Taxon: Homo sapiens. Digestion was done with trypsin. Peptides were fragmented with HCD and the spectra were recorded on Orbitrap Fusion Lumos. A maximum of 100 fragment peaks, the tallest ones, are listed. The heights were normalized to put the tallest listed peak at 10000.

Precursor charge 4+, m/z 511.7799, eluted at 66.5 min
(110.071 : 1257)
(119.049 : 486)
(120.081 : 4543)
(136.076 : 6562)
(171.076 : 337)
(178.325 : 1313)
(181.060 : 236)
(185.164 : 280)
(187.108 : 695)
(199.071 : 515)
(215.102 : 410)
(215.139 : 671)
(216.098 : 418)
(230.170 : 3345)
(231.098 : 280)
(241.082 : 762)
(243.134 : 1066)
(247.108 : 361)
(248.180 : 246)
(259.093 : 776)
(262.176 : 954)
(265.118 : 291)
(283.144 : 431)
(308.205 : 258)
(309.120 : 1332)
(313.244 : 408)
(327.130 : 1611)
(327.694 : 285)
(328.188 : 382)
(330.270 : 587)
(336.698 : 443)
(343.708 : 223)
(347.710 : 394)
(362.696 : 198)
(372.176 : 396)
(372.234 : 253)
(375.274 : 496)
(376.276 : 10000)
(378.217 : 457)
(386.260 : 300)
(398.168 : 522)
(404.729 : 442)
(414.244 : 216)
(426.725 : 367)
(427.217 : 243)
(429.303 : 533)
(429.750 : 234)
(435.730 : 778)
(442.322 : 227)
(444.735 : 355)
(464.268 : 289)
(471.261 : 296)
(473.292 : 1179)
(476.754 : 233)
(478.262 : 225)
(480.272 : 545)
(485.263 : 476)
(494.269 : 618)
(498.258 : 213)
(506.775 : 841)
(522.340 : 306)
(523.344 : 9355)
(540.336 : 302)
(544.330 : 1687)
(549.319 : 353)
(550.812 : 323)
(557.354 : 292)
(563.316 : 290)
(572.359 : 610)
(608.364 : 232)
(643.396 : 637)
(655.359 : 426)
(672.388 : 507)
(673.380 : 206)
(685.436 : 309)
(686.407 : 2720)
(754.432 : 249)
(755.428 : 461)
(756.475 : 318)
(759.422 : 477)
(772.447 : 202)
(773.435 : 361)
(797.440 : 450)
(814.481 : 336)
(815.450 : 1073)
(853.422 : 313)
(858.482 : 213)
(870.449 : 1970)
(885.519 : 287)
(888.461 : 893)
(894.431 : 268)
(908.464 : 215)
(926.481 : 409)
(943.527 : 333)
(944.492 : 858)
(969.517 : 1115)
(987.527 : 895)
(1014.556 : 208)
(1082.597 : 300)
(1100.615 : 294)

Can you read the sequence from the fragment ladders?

Precursor m/z 511.7799 at 4+ works out to 2043.090 Da neutral mass.

The y ions, taken from the C-terminus, build up from water plus a proton (19.018):
y1 376.276: +357.258 = K(+229.16)
y2 523.344: +147.068 = F
y3 686.407: +163.063 = Y
y4 815.450: +129.043 = E
y5 944.492: +129.042 = E
Beyond the last y ion, up to the whole peptide (MH+): 1099.61 = an unread stretch

The b-ion series, read from the N-terminus, with a start of 1.007 (one proton):
b ion 773.435: +772.428 = an unread stretch
b ion 888.461: +115.026 = D
b ion 987.527: +99.066 = V
b ion 1100.615: +113.088 = L/I

The steps fix <gap 772.428>DVLEEYFK[TMT6plex], where a mass stands for residues that they leave open. L is written for L/I.

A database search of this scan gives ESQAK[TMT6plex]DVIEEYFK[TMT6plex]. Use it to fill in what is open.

772.428 Da is ESQAK[TMT6plex], whose residues add up to 772.428.
The whole peptide comes to 2043.093 Da, against 2043.090 measured.

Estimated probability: 99%
Fragment assignments: 376.276 y(1); 523.344 y(2); 136.076 immonium Y; 120.081 immonium F; 230.170 whole tag; 686.407 y(3); 870.449 b(6)-H2O; 544.330 int. AK[TMT6plex]D; 327.130 b(3)-H2O; 473.292 int. K[TMT6plex]D; 969.517 b(7)-H2O; 815.450 y(4); 243.134 int. IE; 262.176 y(2)²⁺; 987.527 b(7); 888.461 b(6); 944.492 y(5); 435.730 b(6)-H2O²⁺; 259.093 int. EE; 241.082 int. EE-H2O; 187.108 int. DV-CO; 215.139 int. IE-CO; 643.396 int. AK[TMT6plex]DV; 494.269 b(7)²⁺; 572.359 int. K[TMT6plex]DV; 429.303 int. AK[TMT6plex]; 398.168 b(4)-H2O; 199.071 b(2)-H2O; 672.388 int. QAK[TMT6plex]D; 485.263 b(7)-H2O²⁺; 755.428 b(5)-H2O; 378.217 b(5)-H2O²⁺; 797.440 y(4)-H2O; 216.098 int. SQ; 215.102 int. DV; 926.481 y(5)-H2O; 372.176 int. IEE; 328.188 int. DVI; 773.435 b(5); 444.735 b(6)²⁺; 550.812 b(8)²⁺; 1082.597 b(8)-H2O; 1100.615 b(8); 231.098 int. EE-CO; 343.708 y(3)²⁺